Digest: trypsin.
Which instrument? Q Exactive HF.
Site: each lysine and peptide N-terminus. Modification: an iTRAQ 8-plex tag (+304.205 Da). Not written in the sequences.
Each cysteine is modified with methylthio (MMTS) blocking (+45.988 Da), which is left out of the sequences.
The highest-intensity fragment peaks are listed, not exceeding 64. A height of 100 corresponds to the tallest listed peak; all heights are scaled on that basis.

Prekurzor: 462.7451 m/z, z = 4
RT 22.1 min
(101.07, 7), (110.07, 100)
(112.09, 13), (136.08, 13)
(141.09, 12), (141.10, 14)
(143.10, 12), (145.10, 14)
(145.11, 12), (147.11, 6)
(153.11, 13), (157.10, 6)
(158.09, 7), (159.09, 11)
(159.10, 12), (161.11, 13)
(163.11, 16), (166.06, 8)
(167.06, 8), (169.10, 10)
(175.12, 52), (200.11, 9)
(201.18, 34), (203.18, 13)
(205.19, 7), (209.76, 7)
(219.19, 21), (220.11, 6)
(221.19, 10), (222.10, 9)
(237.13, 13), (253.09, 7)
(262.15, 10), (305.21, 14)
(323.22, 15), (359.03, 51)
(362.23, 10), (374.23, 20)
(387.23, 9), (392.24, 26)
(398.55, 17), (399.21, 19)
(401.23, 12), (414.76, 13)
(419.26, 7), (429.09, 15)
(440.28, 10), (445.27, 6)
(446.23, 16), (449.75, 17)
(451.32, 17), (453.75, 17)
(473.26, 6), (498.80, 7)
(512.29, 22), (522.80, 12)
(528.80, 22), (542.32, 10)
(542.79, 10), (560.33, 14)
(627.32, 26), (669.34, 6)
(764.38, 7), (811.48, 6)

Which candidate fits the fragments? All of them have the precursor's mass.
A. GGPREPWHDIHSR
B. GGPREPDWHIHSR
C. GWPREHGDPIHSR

A, namely GGPREPWHDIHSR. Matching b and y ions: 13 for A, 10 for B and 7 for C.

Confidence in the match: 0.99
Annotation: {"110.07": "imm(H)", "175.12": "y1", "627.32": "y5", "512.29": "y4", "399.21": "y3", "449.75": "b6++", "446.23": "b9+++", "305.21": "intact tag", "112.09": "imm(R-NH3)", "401.23": "b5++", "159.09": "imm(W)", "362.23": "b1", "262.15": "y2", "542.79": "b7++", "200.11": "y3++", "158.09": "y1-NH3", "419.26": "b2", "764.38": "y6"}